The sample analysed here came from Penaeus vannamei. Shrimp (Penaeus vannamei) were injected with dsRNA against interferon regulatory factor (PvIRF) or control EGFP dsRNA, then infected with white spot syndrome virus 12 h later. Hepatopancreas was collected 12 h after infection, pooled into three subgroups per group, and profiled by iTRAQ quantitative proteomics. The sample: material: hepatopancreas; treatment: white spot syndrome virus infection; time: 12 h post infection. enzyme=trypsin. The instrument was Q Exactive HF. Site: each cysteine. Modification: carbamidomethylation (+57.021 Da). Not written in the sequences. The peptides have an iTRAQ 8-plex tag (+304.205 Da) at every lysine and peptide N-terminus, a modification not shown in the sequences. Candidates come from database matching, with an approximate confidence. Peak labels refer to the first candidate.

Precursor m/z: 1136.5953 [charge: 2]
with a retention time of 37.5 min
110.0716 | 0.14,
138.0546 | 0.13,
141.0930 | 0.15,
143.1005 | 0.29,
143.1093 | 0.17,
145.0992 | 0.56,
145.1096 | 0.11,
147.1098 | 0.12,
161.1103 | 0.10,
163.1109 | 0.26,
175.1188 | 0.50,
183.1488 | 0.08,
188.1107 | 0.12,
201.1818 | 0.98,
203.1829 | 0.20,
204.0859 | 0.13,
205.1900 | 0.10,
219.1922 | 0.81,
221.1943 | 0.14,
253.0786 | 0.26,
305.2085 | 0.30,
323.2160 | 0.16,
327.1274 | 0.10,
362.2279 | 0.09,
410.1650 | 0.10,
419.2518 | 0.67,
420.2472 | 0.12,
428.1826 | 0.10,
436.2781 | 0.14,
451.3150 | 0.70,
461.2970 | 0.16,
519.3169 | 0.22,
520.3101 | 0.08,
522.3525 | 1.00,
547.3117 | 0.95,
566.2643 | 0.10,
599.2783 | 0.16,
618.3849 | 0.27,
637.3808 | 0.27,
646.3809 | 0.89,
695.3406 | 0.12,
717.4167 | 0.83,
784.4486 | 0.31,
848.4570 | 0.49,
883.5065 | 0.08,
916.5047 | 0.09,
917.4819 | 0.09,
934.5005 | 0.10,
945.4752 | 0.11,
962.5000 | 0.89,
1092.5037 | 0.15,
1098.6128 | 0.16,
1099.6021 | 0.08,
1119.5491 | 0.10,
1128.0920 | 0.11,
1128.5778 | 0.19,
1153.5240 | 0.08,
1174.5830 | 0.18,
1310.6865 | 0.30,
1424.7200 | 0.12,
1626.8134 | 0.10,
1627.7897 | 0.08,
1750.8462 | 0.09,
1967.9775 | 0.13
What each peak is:
y1	451.3150
y2	522.3525
y3	637.3808
y4	784.4486
y5	883.5065
y7	1098.6128
y9	1310.6865
y10	1424.7200
y12	1626.8134
b1	419.2518
b2	547.3117
b3	646.3809
b4	717.4167
b5	848.4570
b6	962.5000
b8	1174.5830
b13	1750.8462
b6-NH3	945.4752
a2	519.3169
a3	618.3849
a6	934.5005
precursor-NH3++	1128.0920
internal NPN[+0.9840]	327.1274
Sequence: NQVAMNPN[+0.9840]NTVFDAK
Est. probability: 98%
Elemental formula: C84[13C]14H158N26[15N]2O31S
Monoisotopic mass: 2271.1779 Da
Precursor mass error: -0.8 ppm
Share of listed intensity explained: 53%
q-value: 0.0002
Observed mass: 2271.176 Da
Order taken from the database: P7-N8, N9-T10